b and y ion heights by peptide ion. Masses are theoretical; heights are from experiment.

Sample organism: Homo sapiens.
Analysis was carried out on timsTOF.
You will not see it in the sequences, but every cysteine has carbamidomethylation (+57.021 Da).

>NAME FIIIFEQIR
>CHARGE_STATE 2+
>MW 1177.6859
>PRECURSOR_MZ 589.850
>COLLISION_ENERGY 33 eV
261.160;15 [b2] 288.203;22 [y2] 374.244;35 [b3] 416.262;24 [y3]
545.304;52 [y4] 692.373;86 [y5] 805.457;73 [y6] 918.541;100 [y7]
1031.625;13 [y8]
//

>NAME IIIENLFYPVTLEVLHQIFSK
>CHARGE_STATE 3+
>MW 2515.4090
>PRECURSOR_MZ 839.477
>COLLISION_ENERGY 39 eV
227.175;32 [b2] 340.259;59 [b3] 381.213;54 [y3] 469.302;15 [b4]
494.297;37 [y4] 583.345;100 [b5] 622.356;19 [y5] 696.429;33 [b6]
755.935;77 [y13²⁺] 759.415;48 [y6] 837.467;56 [y14²⁺] 843.497;31 [b7]
872.499;36 [y7] 911.001;50 [y15²⁺] 967.543;43 [y16²⁺] 971.567;24 [y8]
1024.564;55 [y17²⁺] 1089.086;32 [y18²⁺] 1145.628;53 [y19²⁺] 1202.170;35 [y20²⁺]
1202.682;18 [b10] 1213.694;19 [y10] 1314.742;30 [y11] 1510.863;26 [y13]
1673.926;30 [y14]
//

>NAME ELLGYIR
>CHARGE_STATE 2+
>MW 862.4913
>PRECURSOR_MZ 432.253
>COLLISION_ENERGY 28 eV
356.218;31 [b3] 413.239;54 [b4] 508.288;100 [y4] 621.372;74 [y5]
734.456;33 [y6]
//

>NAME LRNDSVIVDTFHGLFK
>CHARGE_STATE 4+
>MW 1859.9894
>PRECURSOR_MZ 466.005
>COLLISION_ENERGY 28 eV
374.711;100 [y6²⁺] 407.265;61 [y3] 425.235;60 [y7²⁺] 464.287;21 [y4]
482.748;74 [y8²⁺] 499.262;48 [b4] 532.282;49 [y9²⁺] 586.294;55 [b5]
601.346;16 [y5] 685.363;36 [b6] 699.362;32 [b12²⁺] 849.462;98 [y7]
964.489;14 [y8] 1063.557;20 [y9]
//

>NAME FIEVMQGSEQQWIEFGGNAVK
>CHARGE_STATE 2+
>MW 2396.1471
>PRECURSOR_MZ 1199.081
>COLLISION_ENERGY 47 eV
317.218;76 [y3] 390.202;42 [b3] 431.261;88 [y4] 488.283;47 [y5]
489.271;88 [b4] 545.304;85 [y6] 620.311;66 [b5] 692.373;63 [y7]
748.370;73 [b6] 805.391;100 [b7] 821.415;68 [y8] 892.423;64 [b8]
934.499;78 [y9] 1021.466;44 [b9] 1120.579;84 [y10] 1248.637;44 [y11]
1277.583;55 [b11] 1376.696;72 [y12] 1463.662;56 [b12] 1576.746;45 [b13]
1592.770;31 [y14]
//

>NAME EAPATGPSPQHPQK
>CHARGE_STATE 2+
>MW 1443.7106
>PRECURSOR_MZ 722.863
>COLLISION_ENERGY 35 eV
298.140;52 [b3] 369.177;23 [b4] 372.224;71 [y3] 470.225;17 [b5]
509.283;36 [y4] 527.246;21 [b6] 711.331;49 [b8] 734.394;65 [y6]
821.426;33 [y7] 918.479;94 [y8] 975.501;100 [y9] 1073.501;37 [b11]
1076.548;32 [y10] 1147.585;27 [y11] 1170.554;31 [b12] 1244.638;34 [y12]
1298.612;21 [b13]
//